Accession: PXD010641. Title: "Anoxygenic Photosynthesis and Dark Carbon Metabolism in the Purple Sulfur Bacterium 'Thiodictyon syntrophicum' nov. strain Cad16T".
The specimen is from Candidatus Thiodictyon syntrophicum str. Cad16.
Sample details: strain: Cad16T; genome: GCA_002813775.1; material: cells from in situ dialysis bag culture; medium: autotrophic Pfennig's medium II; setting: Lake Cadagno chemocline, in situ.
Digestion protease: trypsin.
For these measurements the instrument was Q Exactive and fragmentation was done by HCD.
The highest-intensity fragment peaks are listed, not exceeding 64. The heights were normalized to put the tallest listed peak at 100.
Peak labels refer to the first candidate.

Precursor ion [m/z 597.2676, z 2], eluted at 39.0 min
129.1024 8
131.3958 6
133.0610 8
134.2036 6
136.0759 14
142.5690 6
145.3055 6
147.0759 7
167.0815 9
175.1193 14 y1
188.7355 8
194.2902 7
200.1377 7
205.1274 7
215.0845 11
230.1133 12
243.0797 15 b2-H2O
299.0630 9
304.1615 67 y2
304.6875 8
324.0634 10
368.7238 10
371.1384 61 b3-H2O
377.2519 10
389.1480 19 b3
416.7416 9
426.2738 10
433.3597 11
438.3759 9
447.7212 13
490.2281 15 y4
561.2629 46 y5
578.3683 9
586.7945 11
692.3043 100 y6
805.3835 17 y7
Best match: EMQIMAADER
Match confidence: 99%
Lower-ranked matches: none
Mods: none | Chemical formula: C47H80N14O18S2 | Theoretical neutral mass: 1192.5216 Da | Mass error: -0.8 ppm | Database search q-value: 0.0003 | Protein: Alkaline phosphatase (THSYN_30685, A0A2K8UI65) | Protein positions: 278-287 | Measured neutral mass: 1192.521 Da | Stretches of unproven order: E1-Q3, A7-D8